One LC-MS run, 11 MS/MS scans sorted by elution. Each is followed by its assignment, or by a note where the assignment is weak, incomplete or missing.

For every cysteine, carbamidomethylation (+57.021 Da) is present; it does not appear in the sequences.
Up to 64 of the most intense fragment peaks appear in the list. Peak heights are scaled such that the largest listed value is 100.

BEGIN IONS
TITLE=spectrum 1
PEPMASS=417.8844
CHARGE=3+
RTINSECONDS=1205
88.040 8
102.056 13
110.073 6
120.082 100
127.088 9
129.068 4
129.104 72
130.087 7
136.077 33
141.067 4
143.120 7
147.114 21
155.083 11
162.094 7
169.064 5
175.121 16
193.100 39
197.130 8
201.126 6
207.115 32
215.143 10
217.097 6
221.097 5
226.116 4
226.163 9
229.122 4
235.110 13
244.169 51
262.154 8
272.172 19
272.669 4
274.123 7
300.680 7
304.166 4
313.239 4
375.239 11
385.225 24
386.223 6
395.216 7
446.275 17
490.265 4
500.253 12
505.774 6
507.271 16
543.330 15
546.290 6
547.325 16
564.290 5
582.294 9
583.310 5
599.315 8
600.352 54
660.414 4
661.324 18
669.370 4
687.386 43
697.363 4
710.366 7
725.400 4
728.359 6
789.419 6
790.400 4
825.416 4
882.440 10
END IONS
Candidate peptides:
  GYELKDEIER 0.80
Fragment assignments:
m/z 88.040: Imm-D
m/z 102.056: Imm-E
m/z 136.077: Imm-Y
m/z 175.121: y1
m/z 193.100: a2
m/z 221.097: b2
m/z 304.166: y2
m/z 395.216: y6^2+
m/z 507.271: y8-H2O^2+
m/z 546.290: y4
m/z 661.324: y5
m/z 789.419: y6

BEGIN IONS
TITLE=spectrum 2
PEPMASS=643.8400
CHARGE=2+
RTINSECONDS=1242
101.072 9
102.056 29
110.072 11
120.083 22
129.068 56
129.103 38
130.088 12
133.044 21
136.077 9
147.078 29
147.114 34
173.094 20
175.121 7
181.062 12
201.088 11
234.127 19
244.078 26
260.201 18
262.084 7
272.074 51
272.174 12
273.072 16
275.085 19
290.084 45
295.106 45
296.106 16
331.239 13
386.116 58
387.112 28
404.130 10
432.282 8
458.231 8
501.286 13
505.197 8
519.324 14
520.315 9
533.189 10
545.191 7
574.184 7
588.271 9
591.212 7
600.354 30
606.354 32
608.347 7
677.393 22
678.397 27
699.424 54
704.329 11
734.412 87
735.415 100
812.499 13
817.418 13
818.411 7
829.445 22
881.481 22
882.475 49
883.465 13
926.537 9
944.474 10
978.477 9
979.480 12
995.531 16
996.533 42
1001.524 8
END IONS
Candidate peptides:
  AECNIVVTQPR 0.90
Monoisotopic mass: 1285.6449 Da
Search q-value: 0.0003
Fragment assignments:
m/z 101.072: Imm-Q
m/z 102.056: Imm-E
m/z 133.044: Imm-C(cam)
m/z 173.094: a2
m/z 175.121: y1
m/z 201.088: b2
m/z 272.174: y2
m/z 501.286: y4
m/z 600.354: y5
m/z 699.424: y6
m/z 812.499: y7
m/z 926.537: y8

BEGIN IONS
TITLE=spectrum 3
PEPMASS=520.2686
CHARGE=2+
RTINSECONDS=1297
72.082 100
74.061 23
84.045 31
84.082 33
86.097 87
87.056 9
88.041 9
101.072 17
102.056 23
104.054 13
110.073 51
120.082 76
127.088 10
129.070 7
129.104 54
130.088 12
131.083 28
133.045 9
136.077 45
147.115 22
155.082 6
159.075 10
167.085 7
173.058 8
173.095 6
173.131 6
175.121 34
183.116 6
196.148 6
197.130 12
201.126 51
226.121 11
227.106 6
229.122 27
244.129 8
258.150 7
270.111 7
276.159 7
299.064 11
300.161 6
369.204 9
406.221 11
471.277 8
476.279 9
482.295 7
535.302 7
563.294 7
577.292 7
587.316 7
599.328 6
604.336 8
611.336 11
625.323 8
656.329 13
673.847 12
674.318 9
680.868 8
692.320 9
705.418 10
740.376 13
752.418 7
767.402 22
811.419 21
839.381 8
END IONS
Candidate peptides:
  DLAEELGHR 0.70
Fragment assignments:
m/z 84.045: Imm-E-H2O
m/z 86.097: Imm-L/I
m/z 88.041: a1
m/z 102.056: Imm-E
m/z 110.073: Imm-H
m/z 175.121: y1
m/z 201.126: a2
m/z 229.122: b2
m/z 300.161: b3
m/z 369.204: y3
m/z 482.295: y4
m/z 611.336: y5
m/z 740.376: y6
m/z 811.419: y7

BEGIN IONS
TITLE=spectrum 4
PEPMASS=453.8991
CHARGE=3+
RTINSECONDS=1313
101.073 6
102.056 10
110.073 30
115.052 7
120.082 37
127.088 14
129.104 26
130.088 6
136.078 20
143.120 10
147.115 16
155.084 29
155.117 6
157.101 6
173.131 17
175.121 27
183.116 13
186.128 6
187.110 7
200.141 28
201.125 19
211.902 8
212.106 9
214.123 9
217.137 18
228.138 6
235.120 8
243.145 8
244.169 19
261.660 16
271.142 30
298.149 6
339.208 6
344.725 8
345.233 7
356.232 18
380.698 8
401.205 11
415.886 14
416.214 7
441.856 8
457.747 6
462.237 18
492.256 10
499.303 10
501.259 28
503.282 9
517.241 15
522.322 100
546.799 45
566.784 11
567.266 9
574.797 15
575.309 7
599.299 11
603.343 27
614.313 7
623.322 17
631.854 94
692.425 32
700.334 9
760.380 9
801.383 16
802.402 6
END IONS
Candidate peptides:
  NIVGSEHYDVAR 0.70
Fragment assignments:
m/z 102.056: Imm-E
m/z 110.073: Imm-H
m/z 136.078: Imm-Y
m/z 175.121: y1
m/z 200.141: a2
m/z 228.138: b2
m/z 345.233: y3
m/z 380.698: y6^2+
m/z 415.886: y11^3+
m/z 517.241: y9^2+
m/z 566.784: y10^2+
m/z 614.313: y11-H2O^2+
m/z 623.322: y5
m/z 760.380: y6

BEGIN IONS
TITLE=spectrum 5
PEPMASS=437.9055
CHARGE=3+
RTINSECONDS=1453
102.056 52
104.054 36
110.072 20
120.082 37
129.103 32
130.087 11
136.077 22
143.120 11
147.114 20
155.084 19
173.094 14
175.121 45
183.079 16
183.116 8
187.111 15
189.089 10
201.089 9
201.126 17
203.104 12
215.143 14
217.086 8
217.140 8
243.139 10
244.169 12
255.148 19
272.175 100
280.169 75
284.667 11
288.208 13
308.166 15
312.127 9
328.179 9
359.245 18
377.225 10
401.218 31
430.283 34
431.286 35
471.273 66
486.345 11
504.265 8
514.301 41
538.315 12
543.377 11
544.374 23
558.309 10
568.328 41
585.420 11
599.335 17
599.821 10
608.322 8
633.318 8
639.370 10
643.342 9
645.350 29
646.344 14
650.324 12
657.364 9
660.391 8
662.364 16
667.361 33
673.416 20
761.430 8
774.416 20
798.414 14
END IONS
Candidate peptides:
  NGRPLEMIEPR 0.99
Monoisotopic mass: 1310.6765 Da
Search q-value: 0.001
Fragment assignments:
m/z 102.056: Imm-E
m/z 104.054: Imm-M
m/z 175.121: y1
m/z 255.148: y2-NH3
m/z 272.175: y2
m/z 328.179: b3
m/z 401.218: y3
m/z 514.301: y4
m/z 538.315: b5
m/z 599.335: y10^2+
m/z 639.370: a6
m/z 645.350: y5
m/z 650.324: b6-NH3
m/z 667.361: b6
m/z 798.414: b7

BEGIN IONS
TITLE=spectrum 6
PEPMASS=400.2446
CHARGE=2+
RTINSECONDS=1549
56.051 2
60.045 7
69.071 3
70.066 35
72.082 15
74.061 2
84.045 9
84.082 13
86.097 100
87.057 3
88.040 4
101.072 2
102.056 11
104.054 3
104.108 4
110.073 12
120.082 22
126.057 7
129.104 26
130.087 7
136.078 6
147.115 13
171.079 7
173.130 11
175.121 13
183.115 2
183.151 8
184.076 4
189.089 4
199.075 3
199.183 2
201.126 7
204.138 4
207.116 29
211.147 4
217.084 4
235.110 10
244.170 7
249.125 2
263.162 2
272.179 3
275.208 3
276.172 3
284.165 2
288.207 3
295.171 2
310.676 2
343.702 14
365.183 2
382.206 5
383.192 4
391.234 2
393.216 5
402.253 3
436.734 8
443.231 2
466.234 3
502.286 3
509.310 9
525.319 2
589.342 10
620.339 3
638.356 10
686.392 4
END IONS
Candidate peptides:
  LPPTFPK 0.55
Fragment assignments:
m/z 70.066: Imm-P
m/z 74.061: Imm-T
m/z 84.082: Imm-K-NH3
m/z 86.097: Imm-L/I
m/z 120.082: Imm-F
m/z 129.104: y1-H2O
m/z 130.087: y1-NH3
m/z 147.115: y1
m/z 183.151: a2
m/z 211.147: b2
m/z 244.170: y2
m/z 249.125: internal TF
m/z 295.171: y5^2+
m/z 343.702: y6^2+
m/z 391.234: y3
m/z 589.342: y5
m/z 686.392: y6

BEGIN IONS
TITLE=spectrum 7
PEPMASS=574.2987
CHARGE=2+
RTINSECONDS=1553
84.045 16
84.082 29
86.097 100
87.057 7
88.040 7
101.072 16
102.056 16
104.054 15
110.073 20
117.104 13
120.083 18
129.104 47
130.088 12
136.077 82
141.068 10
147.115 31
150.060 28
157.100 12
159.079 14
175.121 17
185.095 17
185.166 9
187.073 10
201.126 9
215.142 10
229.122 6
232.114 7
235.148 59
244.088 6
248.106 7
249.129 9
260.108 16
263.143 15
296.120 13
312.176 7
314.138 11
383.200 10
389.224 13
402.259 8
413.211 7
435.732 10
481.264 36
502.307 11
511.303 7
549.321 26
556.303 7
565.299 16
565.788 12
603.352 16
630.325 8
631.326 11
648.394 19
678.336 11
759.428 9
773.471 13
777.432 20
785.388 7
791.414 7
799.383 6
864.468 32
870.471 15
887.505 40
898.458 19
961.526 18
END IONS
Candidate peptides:
  GEPSEVFINR 0.99
Monoisotopic mass: 1146.5669 Da
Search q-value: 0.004
Fragment assignments:
m/z 84.045: Imm-E-H2O
m/z 86.097: Imm-L/I
m/z 87.057: Imm-N
m/z 102.056: Imm-E
m/z 120.083: Imm-F
m/z 159.079: a2
m/z 175.121: y1
m/z 187.073: b2
m/z 314.138: internal EPS
m/z 389.224: y6^2+
m/z 413.211: internal PSEV
m/z 481.264: y8^2+
m/z 549.321: y4
m/z 565.299: precursor-H2O^2+
m/z 565.788: precursor-NH3^2+
m/z 648.394: y5
m/z 759.428: y6-H2O
m/z 777.432: y6
m/z 864.468: y7
m/z 961.526: y8

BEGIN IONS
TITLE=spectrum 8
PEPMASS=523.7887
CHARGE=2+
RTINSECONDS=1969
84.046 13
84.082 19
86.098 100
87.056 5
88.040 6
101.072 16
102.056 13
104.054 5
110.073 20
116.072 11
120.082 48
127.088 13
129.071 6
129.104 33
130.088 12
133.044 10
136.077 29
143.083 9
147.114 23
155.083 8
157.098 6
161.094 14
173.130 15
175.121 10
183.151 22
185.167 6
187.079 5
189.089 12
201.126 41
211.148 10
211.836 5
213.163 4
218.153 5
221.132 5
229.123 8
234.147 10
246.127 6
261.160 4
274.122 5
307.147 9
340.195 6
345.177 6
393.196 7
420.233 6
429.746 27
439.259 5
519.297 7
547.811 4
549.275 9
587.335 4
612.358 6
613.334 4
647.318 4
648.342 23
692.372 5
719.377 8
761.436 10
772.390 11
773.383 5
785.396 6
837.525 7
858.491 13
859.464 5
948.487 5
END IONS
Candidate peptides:
  STPIEVLCK 0.99
Monoisotopic mass: 1045.5478 Da
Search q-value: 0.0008
Fragment assignments:
m/z 84.046: Imm-E-H2O
m/z 84.082: Imm-K-NH3
m/z 86.098: Imm-L/I
m/z 102.056: Imm-E
m/z 129.104: y1-H2O
m/z 130.088: y1-NH3
m/z 133.044: Imm-C(cam)
m/z 147.114: y1
m/z 161.094: a2
m/z 189.089: b2
m/z 307.147: y2
m/z 420.233: y3
m/z 429.746: y7^2+
m/z 439.259: internal PIEV
m/z 519.297: y4
m/z 648.342: y5
m/z 761.436: y6
m/z 858.491: y7

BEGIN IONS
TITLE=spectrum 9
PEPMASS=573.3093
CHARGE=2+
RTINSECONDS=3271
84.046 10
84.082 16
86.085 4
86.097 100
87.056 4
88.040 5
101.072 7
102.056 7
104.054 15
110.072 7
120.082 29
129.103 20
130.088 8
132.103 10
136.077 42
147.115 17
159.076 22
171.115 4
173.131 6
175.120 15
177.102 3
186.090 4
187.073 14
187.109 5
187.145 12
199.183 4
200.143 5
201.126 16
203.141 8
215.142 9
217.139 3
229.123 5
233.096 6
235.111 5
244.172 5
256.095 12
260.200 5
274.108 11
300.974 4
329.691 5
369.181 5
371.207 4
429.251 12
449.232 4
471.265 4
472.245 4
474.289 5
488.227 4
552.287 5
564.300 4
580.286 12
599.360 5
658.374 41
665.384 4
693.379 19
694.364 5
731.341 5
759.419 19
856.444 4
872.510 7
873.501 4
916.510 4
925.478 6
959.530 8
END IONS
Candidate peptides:
  DASLTPWTVR 0.99
Monoisotopic mass: 1144.5877 Da
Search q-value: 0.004
Fragment assignments:
m/z 86.097: Imm-L/I
m/z 88.040: a1
m/z 159.076: a2
m/z 173.131: internal SL-CO
m/z 175.120: y1
m/z 187.073: b2
m/z 187.145: internal LT-CO
m/z 201.126: internal SL
m/z 215.142: internal LT
m/z 256.095: b3-H2O
m/z 274.108: b3
m/z 329.691: y5^2+
m/z 369.181: b4-H2O
m/z 371.207: y6-H2O^2+
m/z 471.265: y8-H2O^2+
m/z 564.300: precursor-H2O^2+
m/z 658.374: y5
m/z 759.419: y6
m/z 872.510: y7
m/z 959.530: y8

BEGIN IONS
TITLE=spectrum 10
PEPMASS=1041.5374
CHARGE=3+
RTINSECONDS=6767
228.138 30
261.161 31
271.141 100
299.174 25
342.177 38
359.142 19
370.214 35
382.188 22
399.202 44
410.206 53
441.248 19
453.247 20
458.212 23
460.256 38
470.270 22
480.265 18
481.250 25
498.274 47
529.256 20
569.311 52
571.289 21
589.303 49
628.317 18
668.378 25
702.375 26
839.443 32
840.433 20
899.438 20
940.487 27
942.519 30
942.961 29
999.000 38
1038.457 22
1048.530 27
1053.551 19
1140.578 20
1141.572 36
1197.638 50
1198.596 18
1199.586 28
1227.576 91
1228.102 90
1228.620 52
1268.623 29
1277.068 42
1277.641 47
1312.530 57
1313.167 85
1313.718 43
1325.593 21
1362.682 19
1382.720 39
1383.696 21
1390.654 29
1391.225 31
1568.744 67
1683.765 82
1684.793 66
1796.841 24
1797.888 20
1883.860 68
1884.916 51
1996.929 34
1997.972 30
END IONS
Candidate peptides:
  AAQAGVAVGDWVLSIDGEN[Deamidated]AGSLTHIEAQNK 0.90
Monoisotopic mass: 3121.5316 Da
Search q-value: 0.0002
Fragment assignments:
m/z 228.138: internal AGV
m/z 261.161: y2
m/z 271.141: b3
m/z 299.174: internal AGVA
m/z 342.177: b4
m/z 399.202: b5
m/z 460.256: y4
m/z 480.265: b6-H2O
m/z 481.250: b6-NH3
m/z 498.274: b6
m/z 569.311: b7
m/z 571.289: y5-H2O
m/z 589.303: y5
m/z 668.378: b8
m/z 702.375: y6
m/z 839.443: y7
m/z 840.433: b10
m/z 899.438: y17^2+
m/z 940.487: y8
m/z 942.961: y18^2+
m/z 1053.551: y9
m/z 1140.578: y10
m/z 1197.638: y11
m/z 1199.586: y22^2+
m/z 1228.102: y23^2+
m/z 1268.623: y24-H2O^2+
m/z 1277.641: y24^2+
m/z 1313.167: y25^2+
m/z 1362.682: y26^2+
m/z 1383.696: y13
m/z 1391.225: y27^2+
m/z 1684.793: y16
m/z 1797.888: y17
m/z 1884.916: y18
m/z 1997.972: y19

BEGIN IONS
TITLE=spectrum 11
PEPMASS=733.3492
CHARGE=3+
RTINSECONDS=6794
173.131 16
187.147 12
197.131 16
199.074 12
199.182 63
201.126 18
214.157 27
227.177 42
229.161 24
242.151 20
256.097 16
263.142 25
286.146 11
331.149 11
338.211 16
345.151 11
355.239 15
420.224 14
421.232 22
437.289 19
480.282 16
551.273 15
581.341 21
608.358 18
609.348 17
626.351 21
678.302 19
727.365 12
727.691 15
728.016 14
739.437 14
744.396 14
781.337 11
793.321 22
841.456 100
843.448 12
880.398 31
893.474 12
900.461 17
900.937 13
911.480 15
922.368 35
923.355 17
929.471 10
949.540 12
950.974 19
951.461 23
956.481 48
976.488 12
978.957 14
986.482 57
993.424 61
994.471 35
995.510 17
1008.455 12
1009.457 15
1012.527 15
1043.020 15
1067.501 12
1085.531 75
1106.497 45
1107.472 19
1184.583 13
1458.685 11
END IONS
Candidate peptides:
  CVALSAYDLVLAEDEEMNR 0.70
Fragment assignments:
m/z 331.149: b3
m/z 678.302: y5
m/z 793.321: y6
m/z 880.398: b8
m/z 922.368: y7
m/z 993.424: y8
m/z 1106.497: y9

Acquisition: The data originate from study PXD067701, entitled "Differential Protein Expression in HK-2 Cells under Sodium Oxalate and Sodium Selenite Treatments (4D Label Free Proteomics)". Source species: Homo sapiens. Sample conditions: strain: HK-2; material: cells. Proteins were subjected to digestion with trypsin. Measured on Q Exactive (HCD).